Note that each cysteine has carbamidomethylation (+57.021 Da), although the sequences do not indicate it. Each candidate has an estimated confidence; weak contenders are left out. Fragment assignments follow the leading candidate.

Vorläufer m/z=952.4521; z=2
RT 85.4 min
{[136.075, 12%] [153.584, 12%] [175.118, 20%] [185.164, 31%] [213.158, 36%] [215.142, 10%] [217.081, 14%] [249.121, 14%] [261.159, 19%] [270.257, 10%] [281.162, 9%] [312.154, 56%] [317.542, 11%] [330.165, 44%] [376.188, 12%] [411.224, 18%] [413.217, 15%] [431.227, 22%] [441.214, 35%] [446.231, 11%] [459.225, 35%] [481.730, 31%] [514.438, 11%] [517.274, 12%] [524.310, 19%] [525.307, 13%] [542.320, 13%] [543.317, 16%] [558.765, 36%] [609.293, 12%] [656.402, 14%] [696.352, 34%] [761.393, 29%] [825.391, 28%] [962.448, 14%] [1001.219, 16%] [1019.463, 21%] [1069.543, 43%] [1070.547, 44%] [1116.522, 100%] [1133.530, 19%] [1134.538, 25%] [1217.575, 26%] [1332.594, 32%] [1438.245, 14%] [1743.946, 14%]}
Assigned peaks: {"y10": 1116.522, "b3": 312.154, "internal LDT": 330.165, "y10^2": 558.765, "b4-H2O": 441.214, "b4": 459.225, "y6": 696.352, "y12": 1332.594, "y8^2": 481.730, "y7": 825.391, "y11": 1217.575, "a4": 431.227, "y9": 1019.463, "y1": 175.118, "internal FL": 261.159, "internal TF": 249.121, "y8": 962.448, "internal DT": 217.081, "internal FLD": 376.188, "y11^2": 609.293}
ID: (pyro)-QVTFLDTPGHEAFTAMR, near certain
Modified residues: cyclisation to pyroglutamate on the N-terminus | Chemical formula: C85H126N22O26S | Explained intensity: 56% | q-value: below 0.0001 | Protein: Translation initiation factor IF-2 (infB, A0A0K2GJQ7) | Position in protein: 387-403 | Protein's organism: Nitrospira moscoviensis | Precursor neutral mass: 1902.890 Da

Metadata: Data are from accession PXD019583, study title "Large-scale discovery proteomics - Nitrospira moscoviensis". This sample is of Nitrospira moscoviensis origin. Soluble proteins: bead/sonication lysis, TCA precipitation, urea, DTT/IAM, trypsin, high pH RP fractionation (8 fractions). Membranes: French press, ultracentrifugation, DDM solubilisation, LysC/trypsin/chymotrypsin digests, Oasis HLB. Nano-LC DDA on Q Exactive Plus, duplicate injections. The sample: run type: fraction series; strain: M-1; genome: NZ_CP011801.1; material: cells; medium: NOB mineral salts medium with nitrite; setting: membrane bioreactor, steady state; extract: soluble protein fraction, high pH reversed-phase fractionated; fraction: high pH fraction 8. Enzymatic digestion was performed using trypsin.